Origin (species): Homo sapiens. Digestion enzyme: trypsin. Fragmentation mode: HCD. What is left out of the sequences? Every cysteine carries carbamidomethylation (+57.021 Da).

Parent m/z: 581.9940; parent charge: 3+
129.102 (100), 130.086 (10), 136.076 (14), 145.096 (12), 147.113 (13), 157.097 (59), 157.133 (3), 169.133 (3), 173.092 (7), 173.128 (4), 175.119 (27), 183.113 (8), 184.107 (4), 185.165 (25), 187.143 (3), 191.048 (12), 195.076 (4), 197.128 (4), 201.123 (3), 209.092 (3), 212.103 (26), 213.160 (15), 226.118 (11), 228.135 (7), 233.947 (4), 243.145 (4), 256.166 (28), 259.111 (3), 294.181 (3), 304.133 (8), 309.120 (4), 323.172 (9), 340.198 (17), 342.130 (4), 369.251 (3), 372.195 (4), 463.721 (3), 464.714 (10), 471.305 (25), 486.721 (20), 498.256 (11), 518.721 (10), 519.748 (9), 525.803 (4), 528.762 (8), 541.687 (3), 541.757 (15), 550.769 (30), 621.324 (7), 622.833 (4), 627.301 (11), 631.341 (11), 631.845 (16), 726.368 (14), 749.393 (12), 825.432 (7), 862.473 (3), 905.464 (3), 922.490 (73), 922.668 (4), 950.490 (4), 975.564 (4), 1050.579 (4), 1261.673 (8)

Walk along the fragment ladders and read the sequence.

With a charge of 3+, the precursor at m/z 581.9940 amounts to 1742.960 Da as a neutral molecule.

y series, C-terminal end first, starting from the mass of water plus a proton (19.018):
y1 175.119: +156.101 = R
y3 498.256: +323.137 = possibly H + W
y4 627.301: +129.045 = E
y5 726.368: +99.067 = V
y6 825.432: +99.064 = V
y7 922.490: +97.058 = P
y8 1050.579: +128.089 = K
y10 1261.673: +211.094 = possibly N + P
The gap from the last y ion to the whole peptide (MH+) is 482.29, which corresponds to a gap, not read here

Start at 1.007 (a proton) and follow the b series from the N-terminus:
b? 157.097: +156.090 = possibly R, or G + V
b? 256.166: +99.069 = V
b? 369.251: +113.085 = L/I

From b 369.251, y 1261.673 and the neutral mass: 114.05 = N

Combined: [156.090 Da]VLN[211.094 Da]KPVVE[323.137 Da]R. These steps give only the mass of each gap. Mass does not tell L from I, so L stands for either.

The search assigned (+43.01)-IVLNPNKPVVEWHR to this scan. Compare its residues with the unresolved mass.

The gap of 156.090 is (+43.01)-I, calculated 156.090.
The gap of 211.094 is PN, calculated 211.096.
The gap of 323.137 is WH, calculated 323.138.
Total: 1742.958 Da calculated, 1742.960 Da from the precursor.

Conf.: confident, 99%
Peak identities: 175.119 is y1, 498.256 is y3, 627.301 is y4, 726.368 is y5, 825.432 is y6, 922.490 is y7, 1050.579 is y8, 525.803 is y8²⁺, 1261.673 is y10, 631.341 is y10²⁺, 157.097 is b1, 256.166 is b2, 369.251 is b3, 905.464 is y7-NH3, 622.833 is y10-NH3²⁺, 129.102 is a1, 169.133 is internal PV-CO, 184.107 is internal NP-CO, 185.165 is internal VL-CO, 197.128 is internal PV, 212.103 is internal NP, 213.160 is internal VL, 228.135 is internal LN, 243.145 is internal NK, 340.198 is internal PNK, 631.845 is y10²⁺ iso1